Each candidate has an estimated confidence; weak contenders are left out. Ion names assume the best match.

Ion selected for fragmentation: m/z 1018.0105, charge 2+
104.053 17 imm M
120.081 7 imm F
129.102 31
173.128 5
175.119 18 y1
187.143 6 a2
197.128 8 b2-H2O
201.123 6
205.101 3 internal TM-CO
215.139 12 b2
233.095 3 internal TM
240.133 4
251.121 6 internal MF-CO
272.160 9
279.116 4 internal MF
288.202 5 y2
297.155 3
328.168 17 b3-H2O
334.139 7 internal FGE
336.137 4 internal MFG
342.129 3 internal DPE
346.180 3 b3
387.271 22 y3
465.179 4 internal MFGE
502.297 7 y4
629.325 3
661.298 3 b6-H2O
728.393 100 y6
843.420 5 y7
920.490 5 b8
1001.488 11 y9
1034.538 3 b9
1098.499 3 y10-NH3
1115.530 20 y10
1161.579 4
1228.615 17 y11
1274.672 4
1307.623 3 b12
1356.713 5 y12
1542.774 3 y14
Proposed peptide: LTMFGEKLNGTDPEDVIR
How sure: 0.99
Runners-up: none close
Calculated mass: 2034.0092 Da; Cleavages seen: 13 of 17; Neutral mass: 2034.006 Da; Residues whose order the peaks leave open: L1-T2, G5-E6, G10-T11, P13-E14

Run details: Sampled organism(s): Homo sapiens. Sample conditions: clinical group: histologically normal; time: adult; material: CD8+ T cells; extract: basic reversed-phase peptide fractionation; method: basic reversed-phase fractionation, LTQ Orbitrap Velos; fraction: 14. Method used for fragmentation: HCD.